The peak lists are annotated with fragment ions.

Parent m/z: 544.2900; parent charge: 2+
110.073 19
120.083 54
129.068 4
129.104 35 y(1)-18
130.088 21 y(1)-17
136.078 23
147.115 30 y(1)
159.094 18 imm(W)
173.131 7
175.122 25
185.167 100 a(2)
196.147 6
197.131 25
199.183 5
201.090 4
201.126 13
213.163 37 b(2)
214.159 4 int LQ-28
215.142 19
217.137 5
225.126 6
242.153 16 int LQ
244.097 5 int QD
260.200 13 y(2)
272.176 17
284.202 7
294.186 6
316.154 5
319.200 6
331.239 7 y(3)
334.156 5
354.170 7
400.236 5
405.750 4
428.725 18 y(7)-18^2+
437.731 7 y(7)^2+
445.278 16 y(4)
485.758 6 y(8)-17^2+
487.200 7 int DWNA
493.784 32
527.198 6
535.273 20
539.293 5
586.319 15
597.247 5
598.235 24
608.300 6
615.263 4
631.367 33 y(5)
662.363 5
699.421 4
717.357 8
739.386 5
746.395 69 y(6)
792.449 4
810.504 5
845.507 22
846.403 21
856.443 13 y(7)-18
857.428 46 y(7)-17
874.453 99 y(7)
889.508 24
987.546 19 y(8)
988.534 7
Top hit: VLQDWNALK selected as M+1 90%
PTMs: none; Molecular formula: C50H79N13O14; Theoretical neutral mass: 1085.5869 Da; Bonds covered: 8 of 8; Species: Homo sapiens; Stretches of unproven order: none

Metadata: Sample species: Homo sapiens. The protease here was trypsin. Fragmentation was carried out by HCD.